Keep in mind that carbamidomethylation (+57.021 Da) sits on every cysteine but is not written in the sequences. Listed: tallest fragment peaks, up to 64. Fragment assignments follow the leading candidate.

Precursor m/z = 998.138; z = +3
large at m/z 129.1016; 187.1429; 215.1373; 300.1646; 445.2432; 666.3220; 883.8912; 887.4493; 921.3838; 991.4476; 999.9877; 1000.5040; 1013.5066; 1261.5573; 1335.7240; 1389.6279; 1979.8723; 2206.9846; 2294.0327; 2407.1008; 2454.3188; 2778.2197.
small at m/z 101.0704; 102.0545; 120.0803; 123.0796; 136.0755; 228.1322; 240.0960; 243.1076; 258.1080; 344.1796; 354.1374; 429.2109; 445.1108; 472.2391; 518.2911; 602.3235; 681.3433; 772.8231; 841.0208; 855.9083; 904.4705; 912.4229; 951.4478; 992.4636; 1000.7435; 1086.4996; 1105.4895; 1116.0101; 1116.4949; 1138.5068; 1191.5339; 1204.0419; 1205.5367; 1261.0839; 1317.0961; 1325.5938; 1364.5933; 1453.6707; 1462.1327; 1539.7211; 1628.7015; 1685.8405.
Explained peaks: none made
Proposed sequence: none found

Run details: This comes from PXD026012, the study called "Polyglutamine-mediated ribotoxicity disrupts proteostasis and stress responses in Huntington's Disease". Species listed for the study: Homo sapiens and Mus musculus. The sample: method: HCD, Orbitrap MS/MS peak list (MaxQuant). Digestion: trypsin. Multiply charged fragments may be listed at their singly charged m/z, since the data were charge-deconvoluted.